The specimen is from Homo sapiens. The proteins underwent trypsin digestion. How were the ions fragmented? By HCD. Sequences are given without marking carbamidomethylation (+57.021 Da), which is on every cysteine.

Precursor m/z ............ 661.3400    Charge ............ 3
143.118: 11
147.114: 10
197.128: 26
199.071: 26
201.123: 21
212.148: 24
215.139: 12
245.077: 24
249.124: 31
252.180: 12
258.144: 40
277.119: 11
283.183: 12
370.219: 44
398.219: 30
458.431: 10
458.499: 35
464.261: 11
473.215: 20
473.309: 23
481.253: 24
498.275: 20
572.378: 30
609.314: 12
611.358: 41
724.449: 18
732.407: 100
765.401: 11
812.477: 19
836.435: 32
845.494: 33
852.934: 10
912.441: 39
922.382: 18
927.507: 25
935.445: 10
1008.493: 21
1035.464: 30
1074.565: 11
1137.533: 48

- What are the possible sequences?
  1. IFHPNVGAN(deam)GEICVNVLK, 0.90

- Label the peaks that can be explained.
  y1	147.114
b3	398.219
internal-CVNV	473.215
y4	473.309
y5	572.378
b5	609.314
y6	732.407
b7	765.401
b8	836.435
y7	845.494
b10	1008.493
b11	1137.533

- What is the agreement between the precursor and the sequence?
  The theoretical m/z is 661.3437, which gives an error of -5.5 ppm.

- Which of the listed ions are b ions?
  b3, b5, b7, b8, b10 and b11.